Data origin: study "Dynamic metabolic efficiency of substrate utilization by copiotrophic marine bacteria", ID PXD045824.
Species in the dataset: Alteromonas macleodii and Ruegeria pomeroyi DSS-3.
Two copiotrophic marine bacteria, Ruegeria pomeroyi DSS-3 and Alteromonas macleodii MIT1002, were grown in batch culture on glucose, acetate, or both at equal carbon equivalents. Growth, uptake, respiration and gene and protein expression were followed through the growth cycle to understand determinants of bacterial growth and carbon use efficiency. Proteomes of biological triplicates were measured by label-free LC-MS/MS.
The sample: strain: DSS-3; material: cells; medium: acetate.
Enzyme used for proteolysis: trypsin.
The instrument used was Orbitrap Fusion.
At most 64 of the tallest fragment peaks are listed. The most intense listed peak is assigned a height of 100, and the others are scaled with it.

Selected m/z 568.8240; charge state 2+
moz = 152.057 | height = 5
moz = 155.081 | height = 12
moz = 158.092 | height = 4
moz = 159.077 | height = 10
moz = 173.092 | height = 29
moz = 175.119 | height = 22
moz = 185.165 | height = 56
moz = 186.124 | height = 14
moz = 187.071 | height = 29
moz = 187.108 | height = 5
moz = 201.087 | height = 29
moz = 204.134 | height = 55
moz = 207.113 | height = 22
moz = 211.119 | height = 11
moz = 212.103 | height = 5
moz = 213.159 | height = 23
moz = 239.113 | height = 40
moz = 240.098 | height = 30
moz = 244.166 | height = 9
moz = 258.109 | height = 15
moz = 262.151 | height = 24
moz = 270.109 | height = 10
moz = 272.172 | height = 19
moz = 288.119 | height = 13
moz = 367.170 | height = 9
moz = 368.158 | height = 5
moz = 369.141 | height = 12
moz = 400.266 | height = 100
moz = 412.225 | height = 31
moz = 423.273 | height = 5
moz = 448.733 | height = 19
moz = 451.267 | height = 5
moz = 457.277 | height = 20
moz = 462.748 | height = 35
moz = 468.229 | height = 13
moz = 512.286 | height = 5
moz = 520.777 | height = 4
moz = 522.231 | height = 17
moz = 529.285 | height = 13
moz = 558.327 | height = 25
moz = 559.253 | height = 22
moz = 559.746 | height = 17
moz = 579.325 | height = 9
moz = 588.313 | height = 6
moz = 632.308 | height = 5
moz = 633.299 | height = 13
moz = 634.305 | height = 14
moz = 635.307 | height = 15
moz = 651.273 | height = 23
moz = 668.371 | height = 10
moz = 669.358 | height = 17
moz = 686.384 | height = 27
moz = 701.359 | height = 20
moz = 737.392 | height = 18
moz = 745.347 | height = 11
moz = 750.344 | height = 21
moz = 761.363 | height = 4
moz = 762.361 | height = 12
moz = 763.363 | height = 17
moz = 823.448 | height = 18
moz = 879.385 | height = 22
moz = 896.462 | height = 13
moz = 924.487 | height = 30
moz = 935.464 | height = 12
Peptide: LVTHQTGPVGK, firm, 99%
Bonds covered: 8 of 10; Termini: one end was not made by the enzyme
Fragment assignments: 204.134 y2+ | 457.277 y5+ | 558.327 y6+ | 686.384 y7+ | 823.448 y8+ | 412.225 y8++ | 924.487 y9+ | 462.748 y9++ | 512.286 y10++ | 213.159 b2+ | 451.267 b4+ | 579.325 b5+ | 737.392 b7+ | 186.124 y2-H2O+ | 187.108 y2-NH3+ | 668.371 y7-H2O+ | 669.358 y7-NH3+ | 185.165 a2+ | 423.273 a4+ | 367.170 THQ internal